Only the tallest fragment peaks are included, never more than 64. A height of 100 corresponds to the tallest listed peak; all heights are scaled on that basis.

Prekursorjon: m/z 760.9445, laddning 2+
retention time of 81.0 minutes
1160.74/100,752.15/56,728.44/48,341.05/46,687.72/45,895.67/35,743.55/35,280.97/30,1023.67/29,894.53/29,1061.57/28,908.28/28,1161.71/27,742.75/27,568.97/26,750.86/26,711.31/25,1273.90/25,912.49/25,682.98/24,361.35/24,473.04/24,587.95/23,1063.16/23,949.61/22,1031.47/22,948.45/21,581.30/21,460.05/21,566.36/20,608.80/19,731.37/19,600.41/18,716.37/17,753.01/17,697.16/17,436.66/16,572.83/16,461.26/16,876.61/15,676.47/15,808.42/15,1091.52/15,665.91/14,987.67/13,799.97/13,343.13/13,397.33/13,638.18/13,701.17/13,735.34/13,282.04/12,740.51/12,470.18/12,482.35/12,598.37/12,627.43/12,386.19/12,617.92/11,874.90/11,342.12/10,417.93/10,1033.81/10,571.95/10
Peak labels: 361.35 -> y_3 +LTK | 894.53 -> y_8 | 1023.67 -> y_9 +E | 568.97 -> y_10(2+) +L | 682.98 -> y_12(2+) +NN | 627.43 -> b_6 | 948.45 -> b_9 +HAL | 1061.57 -> b_10 +L | 1160.74 -> b_11 +V | 1273.90 -> b_12 +L | 740.51 -> y_7-NH3 | 876.61 -> y_8-H2O | 752.15 -> precursor-H2O(2+) | 1161.71 -> b_11 13C
Top candidate: VGNNLEHALLVLTK 99%
Mods: none
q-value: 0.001
From protein: Cyclic di-AMP receptor B (darB, O31698)
Residues whose order the peaks leave open: V1-G2, H7-L9, T13-K14

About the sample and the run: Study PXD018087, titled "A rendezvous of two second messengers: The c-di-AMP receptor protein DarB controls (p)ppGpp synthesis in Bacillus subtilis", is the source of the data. Taxonomy: Bacillus subtilis subsp. subtilis str. 168. Experimental condition: strain: 168; material: affinity pull-down eluate; extract: SDS-PAGE gel band, in-gel trypsin digest. Cleavage enzyme: trypsin. Fragmentation was done with CID. Fragment masses are of low resolution, good to about 0.5 m/z.